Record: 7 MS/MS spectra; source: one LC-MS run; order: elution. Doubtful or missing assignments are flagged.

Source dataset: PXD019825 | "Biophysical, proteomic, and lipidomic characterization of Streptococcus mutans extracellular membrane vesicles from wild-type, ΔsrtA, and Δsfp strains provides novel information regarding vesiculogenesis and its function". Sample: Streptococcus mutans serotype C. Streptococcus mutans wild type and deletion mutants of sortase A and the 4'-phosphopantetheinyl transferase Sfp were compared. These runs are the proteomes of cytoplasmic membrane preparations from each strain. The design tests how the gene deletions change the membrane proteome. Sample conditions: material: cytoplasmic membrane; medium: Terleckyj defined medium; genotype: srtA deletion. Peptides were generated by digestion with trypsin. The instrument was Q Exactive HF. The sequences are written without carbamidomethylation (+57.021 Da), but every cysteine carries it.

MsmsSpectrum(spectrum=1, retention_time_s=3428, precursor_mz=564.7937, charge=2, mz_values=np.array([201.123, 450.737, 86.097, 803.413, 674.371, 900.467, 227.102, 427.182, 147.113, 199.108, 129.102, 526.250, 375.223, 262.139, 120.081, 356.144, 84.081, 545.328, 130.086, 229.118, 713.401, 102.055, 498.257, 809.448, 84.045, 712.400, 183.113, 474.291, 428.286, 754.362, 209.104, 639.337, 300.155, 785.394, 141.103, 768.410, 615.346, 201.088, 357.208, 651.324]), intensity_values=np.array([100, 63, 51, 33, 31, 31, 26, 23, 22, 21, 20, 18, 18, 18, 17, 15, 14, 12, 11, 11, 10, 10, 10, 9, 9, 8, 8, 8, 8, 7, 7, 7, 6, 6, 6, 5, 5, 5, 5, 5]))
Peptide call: DLPEEAVLDK (confidence 99%)
PTMs: none; Intensity explained: 84%; Protein: ATP synthase subunit alpha (atpA, P95787); Residues: 480-489; Neutral mass: 1127.573 Da
Fragment assignments: 84.045 is imm. E-H2O, 84.081 is imm. K-NH3, 86.097 is imm. L/I, 102.055 is imm. E, 129.102 is y(1)-H2O, 130.086 is y(1)-NH3, 147.113 is y(1), 199.108 is int(PE-CO), 201.088 is int(EA), 201.123 is a(2), 227.102 is int(PE), 229.118 is b(2), 262.139 is y(2), 300.155 is int(EAV), 356.144 is int(PEE), 375.223 is y(3), 427.182 is int(PEEA), 450.737 is y(8)^2, 474.291 is y(4), 526.250 is int(PEEAV), 545.328 is y(5), 639.337 is int(PEEAVL), 674.371 is y(6), 754.362 is b(7), 803.413 is y(7), 900.467 is y(8)

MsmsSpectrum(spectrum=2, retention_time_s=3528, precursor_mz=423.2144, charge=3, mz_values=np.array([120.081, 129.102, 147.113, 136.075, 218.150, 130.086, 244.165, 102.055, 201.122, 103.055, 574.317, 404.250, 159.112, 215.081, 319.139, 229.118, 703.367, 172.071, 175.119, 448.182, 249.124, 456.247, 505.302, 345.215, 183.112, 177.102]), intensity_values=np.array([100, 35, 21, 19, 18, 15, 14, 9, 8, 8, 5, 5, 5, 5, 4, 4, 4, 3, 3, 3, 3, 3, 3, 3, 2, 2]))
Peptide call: NGFEVFTQTPK (confidence 99%)
PTMs: none; Intensity explained: 76%; Neutral mass: 1266.621 Da
Fragment assignments: 102.055 is imm. E, 120.081 is imm. F, 129.102 is y(1)-H2O, 130.086 is y(1)-NH3, 147.113 is y(1), 172.071 is b(2), 201.122 is int(EV-CO), 229.118 is int(EV), 244.165 is y(2), 249.124 is int(FT), 319.139 is b(3), 345.215 is y(3), 448.182 is b(4), 456.247 is y(4)-NH3, 574.317 is y(5)

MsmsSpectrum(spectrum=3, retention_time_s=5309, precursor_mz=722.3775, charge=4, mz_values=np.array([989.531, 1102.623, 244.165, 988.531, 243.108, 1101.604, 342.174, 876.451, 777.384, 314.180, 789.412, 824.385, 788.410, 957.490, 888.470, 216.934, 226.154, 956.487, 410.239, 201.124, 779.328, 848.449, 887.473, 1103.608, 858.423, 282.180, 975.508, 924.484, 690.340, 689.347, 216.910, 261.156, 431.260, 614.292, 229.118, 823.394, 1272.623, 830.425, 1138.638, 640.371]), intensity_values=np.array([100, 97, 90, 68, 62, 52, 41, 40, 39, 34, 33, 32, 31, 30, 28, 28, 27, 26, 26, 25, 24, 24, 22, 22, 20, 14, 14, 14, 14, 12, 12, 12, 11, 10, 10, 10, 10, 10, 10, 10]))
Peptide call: EKYLNEVVPALTEKFNYTSVM(ox)AVPK (confidence 90%)
PTMs: oxidation on M21; Intensity explained: 28%; Protein: Large ribosomal subunit protein uL5 (rplE, Q8DS25); Residues: 7-31; Neutral mass: 2885.481 Da
Fragment assignments: 226.154 is y(2)-H2O, 244.165 is y(2), 282.180 is int(PAL), 777.384 is b(6), 848.449 is y(8), 858.423 is b(7)-H2O, 876.451 is b(7), 956.487 is y(17)^2, 957.490 is b(8)-H2O, 975.508 is b(8), 1272.623 is y(11)

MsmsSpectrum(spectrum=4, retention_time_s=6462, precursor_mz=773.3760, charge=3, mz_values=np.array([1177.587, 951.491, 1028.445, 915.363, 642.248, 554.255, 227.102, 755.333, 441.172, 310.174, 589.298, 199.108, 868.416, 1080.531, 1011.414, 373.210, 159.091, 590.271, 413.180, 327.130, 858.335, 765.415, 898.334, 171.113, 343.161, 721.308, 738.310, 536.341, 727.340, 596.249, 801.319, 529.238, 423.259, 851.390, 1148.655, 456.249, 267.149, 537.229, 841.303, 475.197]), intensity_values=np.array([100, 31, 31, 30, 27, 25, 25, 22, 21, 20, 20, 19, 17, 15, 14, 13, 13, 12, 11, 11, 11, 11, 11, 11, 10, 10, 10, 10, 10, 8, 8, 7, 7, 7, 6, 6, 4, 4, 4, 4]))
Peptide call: AVSGCPNDNLIPEWNDLIYK (confidence 99%)
PTMs: only the fixed ones; Intensity explained: 81%; Protein: Glutamate synthase subunit beta (IGS65_006030, A0AAX1K0D5); Residues: 65-84; Neutral mass: 2317.106 Da
Fragment assignments: 159.091 is imm. W, 171.113 is b(2), 199.108 is int(PE-CO), 227.102 is int(PE), 310.174 is y(2), 327.130 is int(PND), 343.161 is int(DNL), 413.180 is int(PEW), 423.259 is y(3), 441.172 is int(PNDN), 475.197 is b(5), 529.238 is int(WNDL), 536.341 is y(4), 554.255 is int(PNDNL), 589.298 is y(9)^2, 642.248 is int(PEWND), 755.333 is int(PEWNDL), 765.415 is y(6), 801.319 is b(8), 898.334 is b(9)-NH3, 915.363 is b(9), 951.491 is y(7), 1011.414 is b(10)-NH3, 1028.445 is b(10), 1080.531 is y(8), 1177.587 is y(9)

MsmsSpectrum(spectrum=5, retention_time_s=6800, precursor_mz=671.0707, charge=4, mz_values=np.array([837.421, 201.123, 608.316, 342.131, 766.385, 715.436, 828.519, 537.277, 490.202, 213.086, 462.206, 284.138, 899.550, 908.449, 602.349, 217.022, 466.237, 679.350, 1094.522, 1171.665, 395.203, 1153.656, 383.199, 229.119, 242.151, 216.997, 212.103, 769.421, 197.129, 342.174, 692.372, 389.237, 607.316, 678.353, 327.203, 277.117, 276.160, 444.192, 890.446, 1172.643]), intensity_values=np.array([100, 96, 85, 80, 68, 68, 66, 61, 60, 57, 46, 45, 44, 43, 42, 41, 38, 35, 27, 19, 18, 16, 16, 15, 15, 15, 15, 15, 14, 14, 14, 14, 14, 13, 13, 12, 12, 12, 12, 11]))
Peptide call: SLAPWVGNYWGNGGQWAASAAAAGYR (confidence 90%)
PTMs: none; Intensity explained: 45%; Neutral mass: 2680.254 Da
Fragment assignments: 201.123 is b(2), 284.138 is int(PW), 395.203 is y(3), 466.237 is y(4), 537.277 is y(5), 608.316 is y(6), 679.350 is y(7), 766.385 is y(8), 837.421 is y(9), 890.446 is y(10)-H2O, 908.449 is y(10), 1094.522 is y(11)

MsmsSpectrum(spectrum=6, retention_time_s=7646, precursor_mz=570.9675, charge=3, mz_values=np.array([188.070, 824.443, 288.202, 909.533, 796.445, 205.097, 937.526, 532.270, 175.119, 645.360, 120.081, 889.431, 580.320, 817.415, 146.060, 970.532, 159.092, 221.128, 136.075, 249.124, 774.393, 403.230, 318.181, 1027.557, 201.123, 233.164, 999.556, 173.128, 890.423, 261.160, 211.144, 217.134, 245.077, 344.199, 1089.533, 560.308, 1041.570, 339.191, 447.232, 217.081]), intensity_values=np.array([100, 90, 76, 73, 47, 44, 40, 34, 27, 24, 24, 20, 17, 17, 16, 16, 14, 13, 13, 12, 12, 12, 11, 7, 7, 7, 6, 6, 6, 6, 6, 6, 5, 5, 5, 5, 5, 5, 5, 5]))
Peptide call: IFTFLSLDEIEDIR (confidence 99%)
PTMs: none; Intensity explained: 30%; Protein: Tyrosine--tRNA ligase (tyrS, Q8DS44); Residues: 268-281; Neutral mass: 1709.881 Da
Fragment assignments: 120.081 is imm. F, 175.119 is y(1), 233.164 is a(2), 261.160 is b(2), 288.202 is y(2), 344.199 is b(3)-H2O, 403.230 is y(3), 532.270 is y(4), 645.360 is y(5), 774.393 is y(6), 889.431 is y(7), 1089.533 is y(9)

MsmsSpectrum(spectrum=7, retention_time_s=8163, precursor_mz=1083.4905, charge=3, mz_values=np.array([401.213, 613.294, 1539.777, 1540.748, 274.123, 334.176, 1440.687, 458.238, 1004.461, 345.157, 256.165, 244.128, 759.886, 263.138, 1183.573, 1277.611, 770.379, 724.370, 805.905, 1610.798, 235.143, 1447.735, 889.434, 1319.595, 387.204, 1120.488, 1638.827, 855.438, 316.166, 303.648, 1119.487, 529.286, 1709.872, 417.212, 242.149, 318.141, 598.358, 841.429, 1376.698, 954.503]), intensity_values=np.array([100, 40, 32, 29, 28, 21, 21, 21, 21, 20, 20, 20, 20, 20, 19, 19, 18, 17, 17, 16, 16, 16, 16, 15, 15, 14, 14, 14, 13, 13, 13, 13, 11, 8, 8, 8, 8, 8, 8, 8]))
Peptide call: ALEGDTAQEDIIM(ox)ELM(ox)HTVDDYIPDPER (confidence 60%)
Neutral mass: 3247.450 Da
Fragment assignments: 401.213 is y(3), 613.294 is y(5), 889.434 is y(7), 1004.461 is y(8), 1119.487 is y(9), 1120.488 is y(9)+i, 1319.595 is y(11)